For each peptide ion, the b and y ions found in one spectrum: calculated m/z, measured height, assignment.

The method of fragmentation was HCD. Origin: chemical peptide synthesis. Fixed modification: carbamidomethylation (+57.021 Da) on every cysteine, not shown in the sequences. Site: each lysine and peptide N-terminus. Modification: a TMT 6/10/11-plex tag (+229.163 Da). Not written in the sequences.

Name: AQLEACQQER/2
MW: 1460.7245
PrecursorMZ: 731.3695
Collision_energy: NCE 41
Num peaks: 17
175.119 91 y1
301.207 71 b1
304.162 12 y2
429.266 92 b2
432.220 10 y3
542.350 46 b3
560.279 10 y4
671.393 100 b4
720.309 11 y5
742.430 57 b5
791.346 47 y6
902.460 22 b6
920.389 19 y7
1030.519 9 b7
1033.473 18 y8
1158.578 4 b8
1161.532 16 y9

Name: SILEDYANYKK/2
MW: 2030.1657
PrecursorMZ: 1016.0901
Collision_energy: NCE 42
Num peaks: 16
317.202 100 b1
376.276 31 y1
430.286 57 b2
543.370 25 b3
622.874 3 y6++
672.413 19 b4
733.534 17 y2
787.440 62 b5
896.597 12 y3
950.503 14 b6
1010.640 8 y4
1021.540 11 b7
1081.677 7 y5
1135.583 10 b8
1244.740 9 y6
1601.894 2 y9

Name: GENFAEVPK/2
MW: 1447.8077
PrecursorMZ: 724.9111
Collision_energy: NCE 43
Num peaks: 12
287.192 17 b1
376.276 25 y1
416.234 25 b2
473.328 100 y2
530.277 30 b3
572.397 8 y3
677.346 23 b4
701.440 2 y4
748.383 23 b5
772.477 3 y5
877.425 42 b6
976.494 8 b7

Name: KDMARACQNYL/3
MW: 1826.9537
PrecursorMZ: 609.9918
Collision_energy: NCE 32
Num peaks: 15
132.102 17 y1
294.218 8 b1++
295.165 27 y2
351.731 89 b2++
417.251 6 b3++
452.770 6 b4++
530.820 6 b5++
587.428 2 b1
646.354 9 b7++
710.384 17 b8++
767.405 100 b9++
848.937 12 b10++
995.473 2 y8
1126.513 12 y9
1241.540 3 y10

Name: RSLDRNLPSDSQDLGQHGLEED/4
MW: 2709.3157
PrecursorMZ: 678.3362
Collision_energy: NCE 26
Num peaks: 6
134.045 33 y1
461.923 33 b10+++
571.962 100 b13+++
736.044 33 b18+++
816.753 100 b20+++
859.767 67 b21+++